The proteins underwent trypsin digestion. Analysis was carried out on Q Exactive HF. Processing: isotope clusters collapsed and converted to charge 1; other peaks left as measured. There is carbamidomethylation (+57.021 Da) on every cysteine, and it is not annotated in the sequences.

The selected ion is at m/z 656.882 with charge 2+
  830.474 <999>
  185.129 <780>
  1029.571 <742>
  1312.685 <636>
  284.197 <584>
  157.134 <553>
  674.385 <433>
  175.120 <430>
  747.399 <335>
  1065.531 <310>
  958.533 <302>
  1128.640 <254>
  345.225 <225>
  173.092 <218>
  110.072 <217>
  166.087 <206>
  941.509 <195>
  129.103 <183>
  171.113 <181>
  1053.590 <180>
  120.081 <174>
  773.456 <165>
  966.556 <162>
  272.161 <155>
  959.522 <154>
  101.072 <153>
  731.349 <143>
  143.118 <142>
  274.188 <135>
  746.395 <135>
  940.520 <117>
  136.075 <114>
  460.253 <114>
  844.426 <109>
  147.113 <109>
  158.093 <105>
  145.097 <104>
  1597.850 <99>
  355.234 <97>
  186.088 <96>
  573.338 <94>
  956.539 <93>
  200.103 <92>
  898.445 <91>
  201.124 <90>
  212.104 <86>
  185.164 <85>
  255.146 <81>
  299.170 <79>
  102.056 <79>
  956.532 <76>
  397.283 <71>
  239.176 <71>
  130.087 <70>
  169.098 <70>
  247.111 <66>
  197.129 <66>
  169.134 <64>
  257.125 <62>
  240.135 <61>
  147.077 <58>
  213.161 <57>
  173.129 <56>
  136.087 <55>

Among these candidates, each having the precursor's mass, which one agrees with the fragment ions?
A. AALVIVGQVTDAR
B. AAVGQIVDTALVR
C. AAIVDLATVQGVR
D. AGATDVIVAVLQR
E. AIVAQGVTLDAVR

E = AIVAQGVTLDAVR. Matches among the b and y ions: 3 for A, 5 for B, 4 for C, 2 for D and 14 for E.

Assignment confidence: 99%
What each peak is: {"immonium Q": 101.072, "int VA-CO": 143.118, "a2": 157.134, "y1-NH3": 158.093, "int VA": 171.113, "int VT-CO": 173.129, "y1": 175.120, "b2": 185.129, "int IV-CO": 185.164, "int QG": 186.088, "int AQ": 200.103, "int VT": 201.124, "int IV": 213.161, "int AQG": 257.125, "y2": 274.188, "b3": 284.197, "int VAQ": 299.170, "y3": 345.225, "b4": 355.234, "y4": 460.253, "y5": 573.338, "y6": 674.385, "y7": 773.456, "y8": 830.474, "y9-H2O": 940.520, "y9-NH3": 941.509, "y9": 958.533, "y10": 1029.571, "y11": 1128.640}